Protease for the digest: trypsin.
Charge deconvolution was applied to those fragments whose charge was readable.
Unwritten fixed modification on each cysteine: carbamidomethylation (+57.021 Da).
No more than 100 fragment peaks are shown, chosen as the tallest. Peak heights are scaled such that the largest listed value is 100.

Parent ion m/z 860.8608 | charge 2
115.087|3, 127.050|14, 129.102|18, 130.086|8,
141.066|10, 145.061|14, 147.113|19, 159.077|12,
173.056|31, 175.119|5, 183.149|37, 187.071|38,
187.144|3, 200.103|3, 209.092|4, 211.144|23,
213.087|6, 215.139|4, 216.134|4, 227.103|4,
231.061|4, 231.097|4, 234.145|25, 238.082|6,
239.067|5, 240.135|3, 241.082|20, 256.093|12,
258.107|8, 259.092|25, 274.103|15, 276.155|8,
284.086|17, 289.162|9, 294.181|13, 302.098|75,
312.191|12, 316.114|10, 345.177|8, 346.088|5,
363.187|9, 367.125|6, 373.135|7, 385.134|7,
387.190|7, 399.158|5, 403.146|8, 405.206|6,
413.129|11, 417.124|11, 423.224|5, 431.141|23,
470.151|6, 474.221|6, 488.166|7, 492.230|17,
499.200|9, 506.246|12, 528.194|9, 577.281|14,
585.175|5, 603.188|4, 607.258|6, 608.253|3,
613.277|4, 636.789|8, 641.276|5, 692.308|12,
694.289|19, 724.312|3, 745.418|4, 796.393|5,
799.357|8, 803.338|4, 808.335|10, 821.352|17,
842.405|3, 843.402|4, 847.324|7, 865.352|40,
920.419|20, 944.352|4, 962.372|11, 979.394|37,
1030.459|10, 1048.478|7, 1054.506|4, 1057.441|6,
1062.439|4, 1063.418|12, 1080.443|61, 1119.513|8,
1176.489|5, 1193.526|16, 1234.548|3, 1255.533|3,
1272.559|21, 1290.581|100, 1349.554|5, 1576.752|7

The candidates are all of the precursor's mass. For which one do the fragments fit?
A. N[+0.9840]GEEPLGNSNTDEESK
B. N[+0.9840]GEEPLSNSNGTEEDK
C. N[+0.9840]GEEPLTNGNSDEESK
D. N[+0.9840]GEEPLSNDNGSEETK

C

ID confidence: high, 99%
Assigned peaks: 129.102 y1-H2O, 130.086 y1-NH3, 145.061 a2, 147.113 y1, 159.077 int GE-CO, 173.056 b2, 183.149 int PL-CO, 187.071 int GE, 187.144 int LT-CO, 209.092 int EP-H2O, 211.144 int PL, 215.139 int LT, 216.134 y2-H2O, 227.103 int EP, 231.097 int EE-CO, 234.145 y2, 241.082 int EE-H2O, 259.092 int EE, 274.103 a3, 284.086 b3-H2O, 294.181 int PLT-H2O, 302.098 b3, 312.191 int PLT, 316.114 int GEE, 345.177 y3-H2O, 363.187 y3, 403.146 a4, 413.129 b4-H2O, 431.141 b4, 474.221 y4-H2O, 492.230 y4, 528.194 b5, 607.258 y5, 636.789 y12-H2O^2+, 641.276 b6, 694.289 y6, 724.312 b7-H2O, 808.335 y7, 865.352 y8, 962.372 y9-NH3, 979.394 y9, 1062.439 y10-H2O, 1063.418 y10-NH3, 1080.443 y10, 1193.526 y11, 1272.559 y12-H2O, 1290.581 y12